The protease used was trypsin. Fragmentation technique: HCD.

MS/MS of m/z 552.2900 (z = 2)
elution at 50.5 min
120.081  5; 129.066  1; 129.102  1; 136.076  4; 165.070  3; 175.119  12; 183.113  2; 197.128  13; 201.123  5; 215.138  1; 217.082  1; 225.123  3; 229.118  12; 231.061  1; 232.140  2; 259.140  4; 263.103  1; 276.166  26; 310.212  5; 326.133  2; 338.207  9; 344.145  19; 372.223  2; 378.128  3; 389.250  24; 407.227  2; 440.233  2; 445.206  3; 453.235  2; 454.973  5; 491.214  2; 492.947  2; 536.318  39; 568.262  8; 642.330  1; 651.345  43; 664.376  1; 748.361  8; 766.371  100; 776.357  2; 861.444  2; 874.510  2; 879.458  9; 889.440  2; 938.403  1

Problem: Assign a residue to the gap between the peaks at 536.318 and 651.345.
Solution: The peaks are 115.027 apart, matching aspartate (D) with residue mass 115.027.

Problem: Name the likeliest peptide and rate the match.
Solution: [-17.0265]-QIIDDFITR, probability 99%

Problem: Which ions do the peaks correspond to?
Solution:
120.08,imm F
175.12,y1
197.13,a2
201.12,int(ID-CO)
215.14,int(IT)
225.12,b2
229.12,int(ID)
231.06,int(DD)
259.14,y2-NH3
263.10,int(DF)
276.17,y2
310.21,a3
338.21,b3
344.15,int(IDD)
372.22,y3-NH3
378.13,int(DDF)
389.25,y3
440.23,y7++
453.24,b4
491.21,int(IDDF)
536.32,y4
568.26,b5
651.35,y5
748.36,y6-H2O
766.37,y6
861.44,y7-H2O
879.46,y7